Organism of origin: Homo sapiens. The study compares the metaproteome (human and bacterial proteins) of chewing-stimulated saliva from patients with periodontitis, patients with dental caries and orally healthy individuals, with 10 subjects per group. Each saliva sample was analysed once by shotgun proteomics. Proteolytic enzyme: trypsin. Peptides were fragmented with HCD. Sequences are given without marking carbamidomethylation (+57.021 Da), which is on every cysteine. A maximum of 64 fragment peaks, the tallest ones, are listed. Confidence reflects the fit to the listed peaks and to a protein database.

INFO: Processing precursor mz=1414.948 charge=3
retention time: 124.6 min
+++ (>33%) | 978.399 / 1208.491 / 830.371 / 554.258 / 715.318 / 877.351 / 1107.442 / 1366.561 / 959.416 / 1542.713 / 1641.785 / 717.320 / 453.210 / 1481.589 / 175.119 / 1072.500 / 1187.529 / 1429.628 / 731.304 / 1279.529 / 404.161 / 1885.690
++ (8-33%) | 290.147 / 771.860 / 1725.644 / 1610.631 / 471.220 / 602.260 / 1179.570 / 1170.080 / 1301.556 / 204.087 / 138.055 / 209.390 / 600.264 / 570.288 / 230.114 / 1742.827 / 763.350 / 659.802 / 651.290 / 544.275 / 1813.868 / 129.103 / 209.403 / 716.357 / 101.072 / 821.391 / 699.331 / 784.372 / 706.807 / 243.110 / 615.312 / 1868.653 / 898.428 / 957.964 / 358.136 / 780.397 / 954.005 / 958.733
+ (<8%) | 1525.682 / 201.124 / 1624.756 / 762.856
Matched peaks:
175.12  y(1)
290.15  y(2)
453.21  y(3)
554.26  y(4)
717.32  y(5)
877.35  y(6)
978.40  y(7)
1107.44  y(8)
1208.49  y(9)
1279.53  y(10)
1366.56  y(11)
1481.59  y(12)
1610.63  y(13)
1725.64  y(14)
1885.69  y(15)
404.16  b(3)
602.26  b(5)
731.30  b(6)
830.37  b(7)
959.42  b(8)
1072.50  b(9)
1187.53  b(10)
651.29  b(11)(2+)
1429.63  b(12)
715.32  b(12)(2+)
1542.71  b(13)
771.86  b(13)(2+)
1641.79  b(14)
821.39  b(14)(2+)
1742.83  b(15)
1813.87  b(16)
957.96  b(17)(2+)
1868.65  y(15)-17
706.81  b(12)-17(2+)
1525.68  b(13)-17
762.86  b(13)-18(2+)
763.35  b(13)-17(2+)
1624.76  b(14)-17
898.43  b(16)-18(2+)
201.12  int. VT
230.11  int. TQ
243.11  int. NQ
358.14  int. DNQ
471.22  int. LDNQ
101.07  imm(Q)
Sequence: KCDPTEVELDNQIVTATQSNICDEDSATETCYTYDR as its M+1 isotope (fairly high)
Formula: C172H269N47O72S3
Matched intensity: 87%
Bond coverage: 29 of 35
From protein: Immunoglobulin J chain (JCHAIN, P01591)
Measured neutral mass: 4241.822 Da (M+1 peak)
Order not shown by the fragments: K1-D3, P4-T5, Q18-I21